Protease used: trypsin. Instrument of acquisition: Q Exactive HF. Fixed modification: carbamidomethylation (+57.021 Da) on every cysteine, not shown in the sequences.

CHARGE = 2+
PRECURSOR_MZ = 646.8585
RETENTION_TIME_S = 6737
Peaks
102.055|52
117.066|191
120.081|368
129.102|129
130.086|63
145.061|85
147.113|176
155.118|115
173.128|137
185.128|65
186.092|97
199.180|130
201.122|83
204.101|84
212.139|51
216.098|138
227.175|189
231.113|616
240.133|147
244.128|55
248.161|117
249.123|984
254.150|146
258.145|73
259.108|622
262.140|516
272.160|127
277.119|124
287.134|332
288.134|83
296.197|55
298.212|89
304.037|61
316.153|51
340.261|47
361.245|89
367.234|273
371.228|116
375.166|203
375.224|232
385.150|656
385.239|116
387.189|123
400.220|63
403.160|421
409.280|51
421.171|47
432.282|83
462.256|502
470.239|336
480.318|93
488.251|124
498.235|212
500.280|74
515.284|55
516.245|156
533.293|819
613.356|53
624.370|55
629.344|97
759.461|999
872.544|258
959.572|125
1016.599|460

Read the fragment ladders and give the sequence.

The neutral mass of the precursor (m/z 646.8585, 2+) is 1291.702 Da.

Take water plus a proton (19.018) as the start and read the y series from the C-terminus:
y1 147.113: +128.095 = K
y2 262.140: +115.027 = D
y3 375.224: +113.084 = L/I
y4 462.256: +87.032 = S
y5 533.293: +71.037 = A
y7 759.461: +226.168 = possibly L/I + L/I
y8 872.544: +113.083 = L/I
y9 959.572: +87.028 = S
y10 1016.599: +57.027 = G
What remains between the final y ion and the whole peptide (MH+)? 276.11 = a gap, perhaps E + F

For the b series, read from the N-terminus and start from a proton (1.007):
b2 277.119: +276.112 = a gap, perhaps E + F
b4 421.171: +144.052 = a gap, perhaps G + S

From these steps alone: [276.112]GSL[226.168]ASLDK. L stands for leucine or isoleucine, which have the same mass.

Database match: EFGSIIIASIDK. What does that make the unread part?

- EF: calculated 276.111, observed 276.112
- II: calculated 226.168, observed 226.168
Calculated mass 1291.702 Da; observed 1291.702 Da.

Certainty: very strong
Fragment matches:
y7: 759.46
a2: 249.12
y5: 533.29
b2-H2O: 259.11
y2: 262.14
y4: 462.26
y10: 1016.60
b4-H2O: 403.16
imm(F): 120.08
y8: 872.54
y3: 375.22
internal GS-CO: 117.07
internal II: 227.18
y1: 147.11
b5-H2O: 516.25
internal GSI-H2O: 240.13
internal IAS-H2O: 254.15
internal SI-CO: 173.13
internal II-CO: 199.18
y1-H2O: 129.10
internal IAS: 272.16
y9: 959.57
b2: 277.12
internal ASID: 387.19
y7-H2O^2: 371.23
y6-NH3: 629.34
internal IIA: 298.21
internal GS: 145.06
internal SI: 201.12
internal GSI: 258.15
internal IA: 185.13
y1-NH3: 130.09
y5-H2O: 515.28
y2-H2O: 244.13
a1: 102.06
internal SID: 316.15
internal III: 340.26
b4: 421.17